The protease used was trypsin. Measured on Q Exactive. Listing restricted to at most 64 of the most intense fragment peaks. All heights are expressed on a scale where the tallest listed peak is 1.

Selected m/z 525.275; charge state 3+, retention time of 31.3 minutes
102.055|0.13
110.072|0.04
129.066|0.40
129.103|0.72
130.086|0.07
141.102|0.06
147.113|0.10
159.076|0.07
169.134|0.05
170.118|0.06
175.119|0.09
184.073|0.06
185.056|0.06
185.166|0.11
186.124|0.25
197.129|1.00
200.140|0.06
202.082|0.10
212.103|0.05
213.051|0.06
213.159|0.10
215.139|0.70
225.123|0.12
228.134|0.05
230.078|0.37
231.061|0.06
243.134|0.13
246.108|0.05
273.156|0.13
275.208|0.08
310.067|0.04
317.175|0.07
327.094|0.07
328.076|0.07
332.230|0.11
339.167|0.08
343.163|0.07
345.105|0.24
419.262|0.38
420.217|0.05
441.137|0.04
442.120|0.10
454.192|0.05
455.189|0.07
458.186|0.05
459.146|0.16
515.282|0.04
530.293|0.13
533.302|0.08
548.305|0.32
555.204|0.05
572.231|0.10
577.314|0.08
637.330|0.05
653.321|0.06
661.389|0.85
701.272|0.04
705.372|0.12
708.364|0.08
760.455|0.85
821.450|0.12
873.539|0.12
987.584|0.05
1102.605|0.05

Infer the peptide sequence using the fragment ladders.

Precursor m/z 525.275, charge 3+, neutral mass 1572.803 Da.

y ions in order from the C-terminus, measured from water plus a proton (19.018):
y1 147.113: +128.095 = K
y2 275.208: +128.095 = K
y3 332.230: +57.022 = G
y4 419.262: +87.032 = S
y5 548.305: +129.043 = E
y6 661.389: +113.084 = L/I
y7 760.455: +99.066 = V
y8 873.539: +113.084 = L/I
y9 987.584: +114.045 = N
y10 1102.605: +115.021 = D
Intact peptide (MH+) less the final y ion: 471.21 = residues not identified by this step

The b ions, taken from the N-terminus, build up from a proton (1.007):
b2 243.134: +242.127 = a gap, perhaps E + L/I, or K + N
b 701.272: +458.138 = residues not identified by this step

From b 243.134, y 1102.605 and the neutral mass: 229.08 = a gap, perhaps D + N

These singly charged ions give only part of the sequence: <gap 242.127><gap 229.08>DNLVLESGKK. I and L are not distinguished.

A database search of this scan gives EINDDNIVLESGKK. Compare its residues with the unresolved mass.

EI weighs 242.127, for the gap of 242.127.
ND weighs 229.070, for the gap of 229.08.
Its calculated mass is 1572.800 Da, and the precursor gives 1572.803.

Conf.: firm
Annotation: [(102.055, "a1"), (129.103, "y1-H2O"), (130.086, "y1-NH3"), (147.113, "y1"), (185.166, "internal IV-CO"), (186.124, "internal GK"), (200.140, "internal IN-CO"), (202.082, "internal ND-CO"), (213.159, "internal IV"), (215.139, "a2"), (225.123, "b2-H2O"), (228.134, "internal IN"), (230.078, "internal ND"), (231.061, "internal DD"), (243.134, "b2"), (273.156, "internal SGK"), (275.208, "y2"), (332.230, "y3"), (339.167, "b3-H2O"), (343.163, "internal IND"), (345.105, "internal NDD"), (419.262, "y4"), (454.192, "b4-H2O"), (458.186, "internal INDD"), (459.146, "internal NDDN"), (530.293, "y5-H2O"), (548.305, "y5"), (661.389, "y6"), (701.272, "b6"), (760.455, "y7"), (873.539, "y8"), (987.584, "y9"), (1102.605, "y10")]